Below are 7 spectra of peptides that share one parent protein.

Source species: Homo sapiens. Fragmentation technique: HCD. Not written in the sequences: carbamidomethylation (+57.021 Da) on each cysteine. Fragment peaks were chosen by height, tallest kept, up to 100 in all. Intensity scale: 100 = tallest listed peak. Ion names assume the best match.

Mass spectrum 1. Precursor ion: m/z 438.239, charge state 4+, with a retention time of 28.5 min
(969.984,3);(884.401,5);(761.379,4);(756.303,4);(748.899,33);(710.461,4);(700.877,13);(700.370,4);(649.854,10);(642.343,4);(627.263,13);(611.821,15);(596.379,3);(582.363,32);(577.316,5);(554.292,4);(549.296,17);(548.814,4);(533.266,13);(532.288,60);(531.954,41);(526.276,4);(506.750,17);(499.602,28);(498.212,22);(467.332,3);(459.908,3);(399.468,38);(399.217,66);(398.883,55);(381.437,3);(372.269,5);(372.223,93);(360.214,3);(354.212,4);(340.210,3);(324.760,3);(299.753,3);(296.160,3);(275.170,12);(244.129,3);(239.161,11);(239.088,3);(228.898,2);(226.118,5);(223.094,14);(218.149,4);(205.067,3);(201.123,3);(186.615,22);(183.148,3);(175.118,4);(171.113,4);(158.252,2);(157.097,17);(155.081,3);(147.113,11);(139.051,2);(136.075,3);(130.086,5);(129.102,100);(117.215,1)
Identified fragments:
ion	m/z
a2	129.102
y1-NH3	130.086
y1	147.113
internal PG	155.081
b2	157.097
y4++	186.615
y2-NH3	201.123
y2	218.149
internal PGA	226.118
y3	275.170
internal PPT	296.160
y4-H2O	354.212
y4	372.223
y15++++	399.217
y15++++ 13C	399.468
internal KKPI	467.332
y14+++	499.602
y15+++	531.954
y15+++ 13C	532.288
y10++	548.814
y6	582.363
internal PPTSDE	627.263
y12++	649.854
y13++	700.370
y7	710.461
y14++	748.899
Candidate peptides:
1) GVPPTSDEEKKPIPGAK (confidence 99%)

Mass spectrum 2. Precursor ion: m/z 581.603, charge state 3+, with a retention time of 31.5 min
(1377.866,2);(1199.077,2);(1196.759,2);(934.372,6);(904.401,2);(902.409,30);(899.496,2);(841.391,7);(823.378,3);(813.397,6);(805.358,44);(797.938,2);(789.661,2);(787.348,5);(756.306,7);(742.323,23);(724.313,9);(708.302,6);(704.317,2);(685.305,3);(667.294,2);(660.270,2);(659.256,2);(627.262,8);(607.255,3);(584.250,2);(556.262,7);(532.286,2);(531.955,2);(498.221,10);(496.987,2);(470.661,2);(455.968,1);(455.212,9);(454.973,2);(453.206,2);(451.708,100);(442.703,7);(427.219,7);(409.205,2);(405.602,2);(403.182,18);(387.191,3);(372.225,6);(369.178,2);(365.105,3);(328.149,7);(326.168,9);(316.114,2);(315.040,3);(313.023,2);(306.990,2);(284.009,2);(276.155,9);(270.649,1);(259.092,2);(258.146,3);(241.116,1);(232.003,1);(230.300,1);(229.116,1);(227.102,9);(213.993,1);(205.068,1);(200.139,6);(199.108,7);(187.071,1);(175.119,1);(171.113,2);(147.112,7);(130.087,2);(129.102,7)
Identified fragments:
ion	m/z
y1-H2O	129.102
y1-NH3	130.087
y1	147.112
a2	171.113
internal EG	187.071
b2	199.108
internal PE	227.102
internal EV	229.116
y2-H2O	258.146
internal EE	259.092
y2	276.155
internal EEG	316.114
internal PEV	326.168
b3	328.149
y3-H2O	387.191
y7++	403.182
b4-H2O	409.205
b4	427.219
y8-H2O++	442.703
y8++	451.708
internal PEVE	455.212
internal PPTSD	498.221
b5	556.262
y5	607.255
internal PPTSDE	627.262
b6-H2O	667.294
b6	685.305
y6	708.302
b7-H2O	724.313
b7	742.323
y7-H2O	787.348
y7	805.358
a8	813.397
b8-H2O	823.378
b8	841.391
y8	902.409
Candidate peptides:
1) TPEVEEGVPPTSDEEK (confidence 99%)

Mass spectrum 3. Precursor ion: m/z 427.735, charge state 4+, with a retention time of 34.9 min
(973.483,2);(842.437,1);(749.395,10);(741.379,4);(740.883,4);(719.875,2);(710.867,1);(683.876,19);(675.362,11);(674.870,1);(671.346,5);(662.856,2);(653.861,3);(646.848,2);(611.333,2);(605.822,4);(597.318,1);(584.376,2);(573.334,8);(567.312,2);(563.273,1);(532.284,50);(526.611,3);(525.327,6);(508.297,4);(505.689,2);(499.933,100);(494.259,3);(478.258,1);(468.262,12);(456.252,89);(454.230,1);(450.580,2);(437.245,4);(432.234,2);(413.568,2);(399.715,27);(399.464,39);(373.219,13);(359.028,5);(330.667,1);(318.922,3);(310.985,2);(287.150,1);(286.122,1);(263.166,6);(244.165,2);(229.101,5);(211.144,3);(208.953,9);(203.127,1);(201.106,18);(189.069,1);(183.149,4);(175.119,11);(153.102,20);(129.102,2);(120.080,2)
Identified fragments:
ion	m/z
imm(F)	120.080
y1	175.119
a2	183.149
internal MG	189.069
internal PM-CO	201.106
b2	211.144
internal PM	229.101
y4++	263.166
internal PMG	286.122
y15++++	399.464
y15++++ 13C	399.715
y11+++	413.568
internal GAFR	432.234
y12+++	437.245
y13+++	456.252
y9++	468.262
y14+++	499.933
y4-NH3	508.297
y4	525.327
y15+++	532.284
y11-NH3++	611.333
y12-NH3++	646.848
y13-NH3++	675.362
y13++	683.876
y14-NH3++	740.883
y14-NH3++ 13C	741.379
y14++	749.395
Candidate peptides:
1) IPMGAFRPGAGQPPRR (confidence 99%)

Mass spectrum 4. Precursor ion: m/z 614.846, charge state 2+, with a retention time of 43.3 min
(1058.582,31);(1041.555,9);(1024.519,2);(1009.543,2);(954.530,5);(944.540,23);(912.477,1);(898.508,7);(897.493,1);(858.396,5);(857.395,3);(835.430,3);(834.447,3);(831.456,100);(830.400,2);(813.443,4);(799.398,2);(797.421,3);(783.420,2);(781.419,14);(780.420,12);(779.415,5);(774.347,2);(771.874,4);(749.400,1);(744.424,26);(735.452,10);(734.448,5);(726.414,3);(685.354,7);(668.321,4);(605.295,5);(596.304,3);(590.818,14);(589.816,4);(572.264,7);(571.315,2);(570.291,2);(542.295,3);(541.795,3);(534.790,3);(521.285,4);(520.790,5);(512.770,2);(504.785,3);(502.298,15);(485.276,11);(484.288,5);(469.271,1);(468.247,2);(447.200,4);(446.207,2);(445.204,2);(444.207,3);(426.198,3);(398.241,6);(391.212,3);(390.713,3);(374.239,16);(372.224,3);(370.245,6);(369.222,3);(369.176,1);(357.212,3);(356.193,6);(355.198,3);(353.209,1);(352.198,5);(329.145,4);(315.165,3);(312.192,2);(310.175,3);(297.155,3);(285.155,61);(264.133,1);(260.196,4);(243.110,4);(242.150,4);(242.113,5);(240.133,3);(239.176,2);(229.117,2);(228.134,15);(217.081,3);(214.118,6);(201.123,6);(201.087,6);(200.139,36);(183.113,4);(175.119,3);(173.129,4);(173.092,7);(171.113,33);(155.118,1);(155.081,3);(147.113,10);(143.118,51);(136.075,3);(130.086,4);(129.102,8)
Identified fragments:
ion	m/z
y1-H2O	129.102
y1-NH3	130.086
a2	143.118
y1	147.113
b2	171.113
internal LS-CO	173.129
internal LS-H2O	183.113
internal NL-CO	200.139
internal LS	201.123
internal VN	214.118
internal SE	217.081
internal NL	228.134
internal IQ	242.150
internal QN	243.110
y2	260.196
b3	285.155
internal NLS-H2O	297.155
internal NLS	315.165
internal IQN	356.193
y3-NH3	357.212
a4	370.245
y3	374.239
b4	398.241
internal NLSE	444.207
b5-NH3	468.247
y4-H2O	484.288
b5	485.276
y4	502.298
y9-H2O++	520.790
y9-NH3++	521.285
b6-H2O	596.304
y6-H2O	726.414
y6	744.424
y7-H2O	813.443
y7	831.456
y8	944.540
y9-NH3	1041.555
y9	1058.582
Candidate peptides:
1) AVNLSEIQNIK (confidence 99%)

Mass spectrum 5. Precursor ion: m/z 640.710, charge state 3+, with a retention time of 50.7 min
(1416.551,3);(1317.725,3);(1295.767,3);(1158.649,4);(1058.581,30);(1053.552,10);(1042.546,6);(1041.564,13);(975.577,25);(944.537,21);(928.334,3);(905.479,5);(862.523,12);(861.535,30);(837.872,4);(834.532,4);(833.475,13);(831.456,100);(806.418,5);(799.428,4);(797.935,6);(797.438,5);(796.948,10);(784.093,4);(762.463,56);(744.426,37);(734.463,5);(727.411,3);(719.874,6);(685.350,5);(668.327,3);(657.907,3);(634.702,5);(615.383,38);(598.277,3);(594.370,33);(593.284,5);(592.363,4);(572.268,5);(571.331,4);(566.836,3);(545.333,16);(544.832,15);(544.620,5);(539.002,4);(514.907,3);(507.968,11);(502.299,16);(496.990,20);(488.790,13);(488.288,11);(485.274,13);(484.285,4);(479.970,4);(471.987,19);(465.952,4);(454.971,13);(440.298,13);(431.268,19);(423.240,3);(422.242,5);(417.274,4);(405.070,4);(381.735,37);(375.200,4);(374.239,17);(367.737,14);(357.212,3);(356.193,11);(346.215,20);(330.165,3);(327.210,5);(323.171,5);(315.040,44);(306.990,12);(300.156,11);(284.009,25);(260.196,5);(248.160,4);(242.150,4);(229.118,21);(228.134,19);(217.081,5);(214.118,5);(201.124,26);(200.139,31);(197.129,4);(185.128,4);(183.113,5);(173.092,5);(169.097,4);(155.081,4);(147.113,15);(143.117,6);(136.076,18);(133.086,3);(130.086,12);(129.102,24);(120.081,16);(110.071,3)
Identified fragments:
ion	m/z
y1-H2O	129.102
y1-NH3	130.086
y1	147.113
b2-NH3	183.113
b2	200.139
y2	260.196
internal PGPA	323.171
internal LSE	330.165
internal IQN	356.193
y3-NH3	357.212
y3	374.239
internal PGPAV	422.242
y4-H2O	484.285
y4-NH3	485.274
y4	502.299
y5	615.383
parent-H2O+++	634.702
y6	744.426
y15++	796.948
y7	831.456
y8	944.537
y9-NH3	1041.564
y9	1058.581
Candidate peptides:
1) AKKLPGPAVNLSEIQNIK (confidence 99%)

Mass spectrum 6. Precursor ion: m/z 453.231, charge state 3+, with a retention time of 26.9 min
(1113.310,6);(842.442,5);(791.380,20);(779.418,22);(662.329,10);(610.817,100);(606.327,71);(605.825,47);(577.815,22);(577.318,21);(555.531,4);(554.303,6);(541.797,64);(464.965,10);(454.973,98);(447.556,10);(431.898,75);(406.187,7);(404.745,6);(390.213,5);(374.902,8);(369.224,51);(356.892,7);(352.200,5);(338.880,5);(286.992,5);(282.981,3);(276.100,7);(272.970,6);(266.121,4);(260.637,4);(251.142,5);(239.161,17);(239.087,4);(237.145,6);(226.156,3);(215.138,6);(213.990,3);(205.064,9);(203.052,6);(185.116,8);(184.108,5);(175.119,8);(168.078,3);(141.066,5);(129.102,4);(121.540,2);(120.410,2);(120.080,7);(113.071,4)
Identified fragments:
ion	m/z
imm(F)	120.080
b2-CH4SO	141.066
y1	175.119
y3++	185.116
b2	205.064
b3	276.100
y3-NH3	352.200
y3	369.224
y8++	390.213
parent-CH4SO+++	431.898
parent-NH3+++	447.556
y10++	541.797
y5	554.303
y11++	577.318
y11++ 13C	577.815
y12++	605.825
y12++ 13C	606.327
y8	779.418
Candidate peptides:
1) M(+15.99)GAFRPGAGQPPR (confidence 99%)

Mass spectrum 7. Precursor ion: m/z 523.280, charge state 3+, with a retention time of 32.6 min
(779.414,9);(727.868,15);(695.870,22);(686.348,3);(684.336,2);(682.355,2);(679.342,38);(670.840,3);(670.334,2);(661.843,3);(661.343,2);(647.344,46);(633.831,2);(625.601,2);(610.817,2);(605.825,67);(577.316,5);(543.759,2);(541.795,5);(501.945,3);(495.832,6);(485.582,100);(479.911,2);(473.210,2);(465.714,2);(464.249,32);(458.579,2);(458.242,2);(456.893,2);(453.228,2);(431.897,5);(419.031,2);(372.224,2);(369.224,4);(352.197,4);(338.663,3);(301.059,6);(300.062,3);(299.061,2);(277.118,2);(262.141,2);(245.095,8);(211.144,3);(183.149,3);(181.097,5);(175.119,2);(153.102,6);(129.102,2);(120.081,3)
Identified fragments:
ion	m/z
imm(F)	120.081
y1	175.119
a2	183.149
b2	211.144
y3-NH3	352.197
y3	369.224
y13+++	453.228
y14+++	485.582
parent-CH4SO+++	501.945
y10++	541.795
y11++	577.316
y12++	605.825
y13-CH4SO++	647.344
y13++	679.342
y7	682.355
y14-CH4SO++	695.870
y14++	727.868
y8	779.414
Candidate peptides:
1) IPM(+15.99)GAFRPGAGQPPR (confidence 90%)

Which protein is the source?
Small muscular protein (SMPX, Q9UHP9).

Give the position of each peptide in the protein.
IPMGAFRPGAGQPPR (20-34), IPMGAFRPGAGQPPRR (20-35), MGAFRPGAGQPPR (22-34), TPEVEEGVPPTSDEEK (39-54), GVPPTSDEEKKPIPGAK (45-61), AKKLPGPAVNLSEIQNIK (60-77), AVNLSEIQNIK (67-77).

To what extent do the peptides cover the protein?
Sequence coverage is 62% (55 of 88 residues).